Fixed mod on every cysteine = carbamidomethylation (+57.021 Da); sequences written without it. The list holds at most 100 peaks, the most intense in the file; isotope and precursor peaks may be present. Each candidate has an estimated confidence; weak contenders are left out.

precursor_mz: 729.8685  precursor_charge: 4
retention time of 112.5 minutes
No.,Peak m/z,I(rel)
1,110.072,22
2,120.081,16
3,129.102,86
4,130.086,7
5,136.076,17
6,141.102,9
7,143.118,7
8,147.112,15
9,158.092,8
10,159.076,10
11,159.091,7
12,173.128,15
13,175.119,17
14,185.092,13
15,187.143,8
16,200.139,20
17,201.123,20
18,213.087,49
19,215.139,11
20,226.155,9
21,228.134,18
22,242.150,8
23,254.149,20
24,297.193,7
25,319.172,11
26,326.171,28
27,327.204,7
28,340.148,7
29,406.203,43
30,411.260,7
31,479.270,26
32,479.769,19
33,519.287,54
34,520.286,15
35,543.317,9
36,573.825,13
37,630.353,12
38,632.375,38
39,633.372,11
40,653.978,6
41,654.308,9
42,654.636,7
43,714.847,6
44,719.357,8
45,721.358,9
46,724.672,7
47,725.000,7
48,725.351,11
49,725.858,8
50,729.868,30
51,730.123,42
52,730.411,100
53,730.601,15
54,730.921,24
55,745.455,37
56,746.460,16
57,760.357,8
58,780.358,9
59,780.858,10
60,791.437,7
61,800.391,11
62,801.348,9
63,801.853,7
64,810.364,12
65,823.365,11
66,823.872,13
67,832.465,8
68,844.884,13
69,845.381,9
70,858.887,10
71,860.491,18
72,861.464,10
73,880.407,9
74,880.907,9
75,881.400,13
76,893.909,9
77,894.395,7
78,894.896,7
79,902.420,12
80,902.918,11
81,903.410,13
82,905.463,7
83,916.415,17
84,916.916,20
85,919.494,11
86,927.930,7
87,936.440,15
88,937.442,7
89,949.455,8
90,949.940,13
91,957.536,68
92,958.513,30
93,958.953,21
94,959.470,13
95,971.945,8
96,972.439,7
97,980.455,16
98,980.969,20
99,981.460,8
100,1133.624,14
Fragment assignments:
* 175.119 = y1 +R
* 319.172 = y3 +GS
* 406.203 = y4 +S
* 519.287 = y5 +L
* 632.375 = y6 +L
* 745.455 = y7 +L
* 860.491 = y8 +D
* 957.536 = y9 +P
* 479.270 = y9++
* 543.317 = y10++ +K
* 159.076 = b2 +GT
* 916.415 = b18++
* 980.455 = b19++ +K
* 653.978 = b19+++
* 724.672 = b21+++ +PD
* 158.092 = y1-NH3
* 254.149 = b3-H2O
* 823.365 = b16-H2O++
* 971.945 = b19-NH3++
* 729.868 = p++++
* 297.193 = int. PAK
* 326.171 = int. PDL
* 110.072 = Imm-H
* 159.091 = Imm-W
* 479.769 = y9++ isotope
* 520.286 = y5 isotope
* 654.308 = b19+++ isotope
* 725.000 = b21+++ isotope
* 730.123 = p++++ isotope
* 746.460 = y7 isotope
* 823.872 = b16-H2O++ isotope
* 916.916 = b18++ isotope
* 972.439 = b19-NH3++ isotope
ID: GTLEGHNGWVTSLATTPAKPDLLLSGSR plus a calcium ion in place of two protons (+37.947 Da), site not determined [toss-up]
Precursor neutral mass: 2915.445 Da

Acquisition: The sample was taken from Saccharomycopsis capsularis. Recorded for this sample: strain: CBS5638; material: cells; time: 3 days (vegetative growth); medium: YPD agar. Cleavage enzyme: trypsin. Fragmentation was carried out by HCD, with Q Exactive as the instrument.